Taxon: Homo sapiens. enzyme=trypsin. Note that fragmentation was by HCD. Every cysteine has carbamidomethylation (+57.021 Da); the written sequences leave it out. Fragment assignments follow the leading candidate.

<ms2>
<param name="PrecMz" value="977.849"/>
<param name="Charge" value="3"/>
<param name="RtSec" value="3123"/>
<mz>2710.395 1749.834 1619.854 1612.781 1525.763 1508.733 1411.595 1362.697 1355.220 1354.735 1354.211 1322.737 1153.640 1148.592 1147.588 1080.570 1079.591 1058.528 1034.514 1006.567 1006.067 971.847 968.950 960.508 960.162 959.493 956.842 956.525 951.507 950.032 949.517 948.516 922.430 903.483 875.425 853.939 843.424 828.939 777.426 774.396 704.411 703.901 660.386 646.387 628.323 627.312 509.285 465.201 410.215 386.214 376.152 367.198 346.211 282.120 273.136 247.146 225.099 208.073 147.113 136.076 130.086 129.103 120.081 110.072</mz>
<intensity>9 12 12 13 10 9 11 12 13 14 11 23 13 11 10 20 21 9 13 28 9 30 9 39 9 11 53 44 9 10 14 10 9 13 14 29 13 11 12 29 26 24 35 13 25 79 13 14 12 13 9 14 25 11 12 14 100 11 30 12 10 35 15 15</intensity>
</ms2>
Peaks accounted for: 147.113 -> y1+, 367.198 -> y3+, 627.312 -> y5+, 774.396 -> y6+, 1034.514 -> y8+, 1147.588 -> y9+, 1362.697 -> y11+, 1525.763 -> y12+, 1612.781 -> y13+, 1749.834 -> y14+, 875.425 -> y14++, 1354.211 -> y23++, 225.099 -> b2+, 282.120 -> b3+, 410.215 -> b4+, 509.285 -> b5+, 660.386 -> b12++, 703.901 -> b13++, 828.939 -> b15++, 949.517 -> b17++, 1006.067 -> b18++, 1079.591 -> b19++, 129.103 -> y1-H2O+, 130.086 -> y1-NH3+, 1508.733 -> y12-NH3+, 843.424 -> y14-CH4SO++, 971.847 -> p-H2O+++, 110.072 -> imm(H), 120.081 -> imm(F), 136.076 -> imm(Y), 1148.592 -> y9+ iso1
Leading candidate: SHGKVKAFITLHSYSQLLM[Oxidation]FPYGYK (0.99)
Mods: oxidation on M19
Elemental formula: C139H207N33O35S
Theoretical neutral mass: 2930.5153 Da
Explained intensity: 53%
Order not shown by the fragments: S1-H2, K6-L11, P21-Y22, G23-Y24